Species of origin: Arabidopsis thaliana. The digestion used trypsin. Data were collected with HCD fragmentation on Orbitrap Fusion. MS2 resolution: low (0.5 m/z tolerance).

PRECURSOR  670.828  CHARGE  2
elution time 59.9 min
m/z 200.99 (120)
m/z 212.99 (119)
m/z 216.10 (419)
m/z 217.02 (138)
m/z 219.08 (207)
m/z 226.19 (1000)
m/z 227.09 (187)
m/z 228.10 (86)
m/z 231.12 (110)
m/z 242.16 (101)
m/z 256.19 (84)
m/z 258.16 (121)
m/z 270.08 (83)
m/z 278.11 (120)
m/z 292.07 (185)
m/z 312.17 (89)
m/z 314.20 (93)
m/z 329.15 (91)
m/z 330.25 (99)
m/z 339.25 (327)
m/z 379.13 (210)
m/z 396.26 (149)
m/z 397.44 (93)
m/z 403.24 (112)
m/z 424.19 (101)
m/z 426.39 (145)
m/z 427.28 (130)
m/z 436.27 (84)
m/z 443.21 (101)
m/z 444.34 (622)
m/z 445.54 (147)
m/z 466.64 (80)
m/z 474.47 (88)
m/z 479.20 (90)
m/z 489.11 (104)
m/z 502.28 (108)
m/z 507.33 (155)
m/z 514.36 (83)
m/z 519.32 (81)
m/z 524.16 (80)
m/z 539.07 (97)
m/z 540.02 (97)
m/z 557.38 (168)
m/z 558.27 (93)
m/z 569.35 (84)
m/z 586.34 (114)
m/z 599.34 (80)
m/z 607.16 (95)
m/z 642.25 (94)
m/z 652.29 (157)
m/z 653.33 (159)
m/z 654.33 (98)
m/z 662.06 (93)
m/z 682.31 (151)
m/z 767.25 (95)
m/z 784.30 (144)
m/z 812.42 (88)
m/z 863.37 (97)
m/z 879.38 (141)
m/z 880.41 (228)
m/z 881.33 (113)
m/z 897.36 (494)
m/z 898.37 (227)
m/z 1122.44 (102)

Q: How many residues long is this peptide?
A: A total of 11 residues.

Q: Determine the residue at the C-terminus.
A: S = serine.

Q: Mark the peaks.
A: {"216.10": "b2", "219.08": "y2", "329.15": "y3-H2O", "379.13": "b3", "444.34": "y4", "445.54": "y4 isotope", "479.20": "a4", "489.11": "b4-H2O", "507.33": "b4", "557.38": "y5", "652.29": "b5-H2O", "653.33": "y6-H2O or b5-NH3", "662.06": "p-H2O 2+", "767.25": "b6-NH3", "784.30": "b6", "879.38": "b7-H2O", "880.41": "b7-NH3", "881.33": "b7-NH3 isotope", "897.36": "b7", "898.37": "b7 isotope", "1122.44": "b9"}

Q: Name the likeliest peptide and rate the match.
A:
  SQYQYNLPQIS	99%

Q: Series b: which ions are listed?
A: b2, b3, b4, b6, b7 and b9.

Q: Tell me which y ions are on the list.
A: y2, y4 and y5.

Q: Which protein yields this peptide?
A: Protein TIC 214 (TIC214, P56785), residues 1223 to 1233.

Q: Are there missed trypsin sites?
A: Missed sites: 0.